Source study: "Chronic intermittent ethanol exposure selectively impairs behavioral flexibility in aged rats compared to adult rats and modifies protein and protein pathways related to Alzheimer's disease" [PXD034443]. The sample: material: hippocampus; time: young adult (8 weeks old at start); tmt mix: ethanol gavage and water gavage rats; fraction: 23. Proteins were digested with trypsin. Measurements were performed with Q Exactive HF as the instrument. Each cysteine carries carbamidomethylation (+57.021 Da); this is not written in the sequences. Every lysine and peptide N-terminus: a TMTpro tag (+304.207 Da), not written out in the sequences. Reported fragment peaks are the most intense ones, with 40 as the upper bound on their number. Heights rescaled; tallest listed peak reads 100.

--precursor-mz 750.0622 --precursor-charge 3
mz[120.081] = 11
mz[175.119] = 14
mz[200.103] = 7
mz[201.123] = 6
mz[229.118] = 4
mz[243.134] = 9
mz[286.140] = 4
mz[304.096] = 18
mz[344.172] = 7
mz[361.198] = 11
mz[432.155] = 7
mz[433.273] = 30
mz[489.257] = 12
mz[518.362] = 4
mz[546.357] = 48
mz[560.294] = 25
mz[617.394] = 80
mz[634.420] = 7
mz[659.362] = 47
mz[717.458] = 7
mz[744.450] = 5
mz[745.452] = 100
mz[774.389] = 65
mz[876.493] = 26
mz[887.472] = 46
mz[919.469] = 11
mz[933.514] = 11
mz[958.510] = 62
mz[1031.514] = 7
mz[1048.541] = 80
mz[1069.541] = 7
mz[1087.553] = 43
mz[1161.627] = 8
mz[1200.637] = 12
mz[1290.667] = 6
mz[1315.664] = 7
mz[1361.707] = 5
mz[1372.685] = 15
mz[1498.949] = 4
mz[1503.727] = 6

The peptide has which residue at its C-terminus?
The residue is arginine (R).

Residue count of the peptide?
A total of 17 residues.

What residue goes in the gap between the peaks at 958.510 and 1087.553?
For a gap of 129.043, the match is glutamate (E), with residue mass 129.043.

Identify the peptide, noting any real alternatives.
QLAQMGDLEAIDVAQWR [confident]

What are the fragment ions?
| m/z | ion |
|---|---|
| 175.12 | y1 |
| 200.10 | internal-AQ |
| 201.12 | internal-DL-CO |
| 229.12 | internal-DL |
| 243.13 | internal-LE |
| 286.14 | internal-GDL |
| 304.10 | internal-MGD |
| 344.17 | y2-NH3 |
| 361.20 | y2 |
| 432.16 | internal-QMGD |
| 433.27 | b1 |
| 489.26 | y3 |
| 518.36 | a2 |
| 546.36 | b2 |
| 560.29 | y4 |
| 617.39 | b3 |
| 659.36 | y5 |
| 717.46 | a4 |
| 745.45 | b4 |
| 774.39 | y6 |
| 876.49 | b5 |
| 887.47 | y7 |
| 933.51 | b6 |
| 958.51 | y8 |
| 1031.51 | b7-NH3 |
| 1048.54 | b7 |
| 1069.54 | y9-H2O |
| 1087.55 | y9 |
| 1161.63 | b8 |
| 1200.64 | y10 |
| 1290.67 | b9 |
| 1315.66 | y11 |
| 1361.71 | b10 |
| 1372.69 | y12 |
| 1503.73 | y13 |

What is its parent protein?
ADP-ribosylhydrolase ARH1 (Adprh, Q02589), residues 41 to 57.

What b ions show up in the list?
b1, b2, b3, b4, b5, b6, b7, b8, b9 and b10.

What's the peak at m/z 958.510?
The signal at m/z 958.510 corresponds to y8, namely the last 8 residues (AIDVAQWR), charge 1+.